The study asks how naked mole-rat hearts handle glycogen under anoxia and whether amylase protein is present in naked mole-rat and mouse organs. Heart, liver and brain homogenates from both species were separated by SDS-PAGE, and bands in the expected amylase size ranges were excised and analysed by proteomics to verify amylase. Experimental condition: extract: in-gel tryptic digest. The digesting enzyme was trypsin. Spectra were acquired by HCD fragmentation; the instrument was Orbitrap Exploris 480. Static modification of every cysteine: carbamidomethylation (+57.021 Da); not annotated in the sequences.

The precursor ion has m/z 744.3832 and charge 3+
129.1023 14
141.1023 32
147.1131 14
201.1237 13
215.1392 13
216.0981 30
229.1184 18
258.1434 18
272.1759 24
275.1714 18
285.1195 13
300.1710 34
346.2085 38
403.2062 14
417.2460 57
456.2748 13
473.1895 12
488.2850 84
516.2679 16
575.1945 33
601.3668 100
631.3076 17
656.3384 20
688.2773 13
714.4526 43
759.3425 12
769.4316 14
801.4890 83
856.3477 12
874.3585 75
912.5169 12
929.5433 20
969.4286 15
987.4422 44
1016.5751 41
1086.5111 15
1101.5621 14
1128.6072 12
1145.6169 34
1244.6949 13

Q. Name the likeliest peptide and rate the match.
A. IWSQDEDIVESQSILAAAQK
Chance of being right: 90%

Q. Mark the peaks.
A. y1-H2O 129.1023, y1 147.1131, int SI 201.1237, int SQ 216.0981, int DI 229.1184, y2-NH3 258.1434, a2 272.1759, y2 275.1714, b2 300.1710, y3 346.2085, y4 417.2460, int DEDI 473.1895, y5 488.2850, y6 601.3668, y7 714.4526, y8 801.4890, b7-H2O 856.3477, b7 874.3585, y9-NH3 912.5169, y9 929.5433, b8-H2O 969.4286, b8 987.4422, y10 1016.5751, b9 1086.5111, y11 1145.6169, y12 1244.6949